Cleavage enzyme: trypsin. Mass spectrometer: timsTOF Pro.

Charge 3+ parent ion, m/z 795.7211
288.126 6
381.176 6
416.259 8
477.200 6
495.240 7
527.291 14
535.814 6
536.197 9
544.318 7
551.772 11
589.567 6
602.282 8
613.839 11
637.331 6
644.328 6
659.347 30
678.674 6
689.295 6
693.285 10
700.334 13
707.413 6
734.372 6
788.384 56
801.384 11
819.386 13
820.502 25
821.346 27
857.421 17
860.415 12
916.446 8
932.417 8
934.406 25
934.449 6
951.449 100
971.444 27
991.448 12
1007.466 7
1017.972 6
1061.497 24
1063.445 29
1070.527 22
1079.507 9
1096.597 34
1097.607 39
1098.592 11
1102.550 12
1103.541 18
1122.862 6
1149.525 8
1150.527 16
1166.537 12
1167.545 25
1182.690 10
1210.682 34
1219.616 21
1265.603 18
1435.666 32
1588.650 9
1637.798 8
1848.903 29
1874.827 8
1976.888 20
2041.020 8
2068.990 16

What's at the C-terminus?
Arginine [R].

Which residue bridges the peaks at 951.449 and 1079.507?
Spacing 128.058 -> glutamine (Q), residue mass 128.059.

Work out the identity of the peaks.
y3 at 416.259 | TIM[+15.9949]D internal at 477.200 | y4-NH3 at 527.291 | QYED internal at 536.197 | y4 at 544.318 | y5 at 659.347 | b7-H2O at 700.334 | y6 at 788.384 | b8-H2O at 801.384 | b8 at 819.386 | y7 at 951.449 | b10 at 1007.466 | y8-H2O at 1061.497 | y8 at 1079.507 | y9 at 1166.537 | b12 at 1219.616 | y10 at 1265.603

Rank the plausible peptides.
AATIM[+15.9949]DVTTSLVSQYEDQLQR
Assignment confidence: confident

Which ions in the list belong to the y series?
y3, y4, y5, y6, y7, y8, y9 and y10.

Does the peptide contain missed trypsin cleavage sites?
Zero.